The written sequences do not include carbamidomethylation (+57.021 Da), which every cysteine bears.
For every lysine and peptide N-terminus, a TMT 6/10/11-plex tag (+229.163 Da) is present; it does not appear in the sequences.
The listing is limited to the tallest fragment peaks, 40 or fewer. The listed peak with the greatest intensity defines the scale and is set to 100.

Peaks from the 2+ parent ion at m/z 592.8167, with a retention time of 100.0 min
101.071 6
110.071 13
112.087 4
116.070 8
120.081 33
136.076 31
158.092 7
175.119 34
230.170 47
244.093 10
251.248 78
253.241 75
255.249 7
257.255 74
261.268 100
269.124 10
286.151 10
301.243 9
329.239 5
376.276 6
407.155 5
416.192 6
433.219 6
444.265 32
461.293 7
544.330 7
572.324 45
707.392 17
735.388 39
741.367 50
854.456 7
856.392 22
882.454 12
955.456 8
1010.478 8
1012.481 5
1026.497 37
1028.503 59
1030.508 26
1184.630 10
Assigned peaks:
ion	m/z
y1	175.119
y5	741.367
y6	856.392
b1	329.239
b2	444.265
b3	572.324
b4	735.388
b5	882.454
y1-17	158.092
y2-17	286.151
y3-17	433.219
a1	301.243
a3	544.330
a4	707.392
a5	854.456
prec	1184.630
internal DQY	407.155
immonium Q	101.071
immonium R-17	112.087
immonium F	120.081
immonium Y	136.076
tag ion	230.170
Interpretation: VDQYFQR (confidence 99%)
Elemental formula: C51[13C]4H82N13[15N]O15; Calculated mass: 1183.6189 Da; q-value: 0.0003

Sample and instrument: This one is from Mytilus galloprovincialis. Recorded for this sample: run type: fraction series; material: gills; mixed conditions: control, solvent control (acetone) and TDCPP 10 µg/L at 7 and 28 days; extract: high pH reversed-phase peptide fraction; fraction: fraction 4. Digested with trypsin. Measured on LTQ Orbitrap Elite.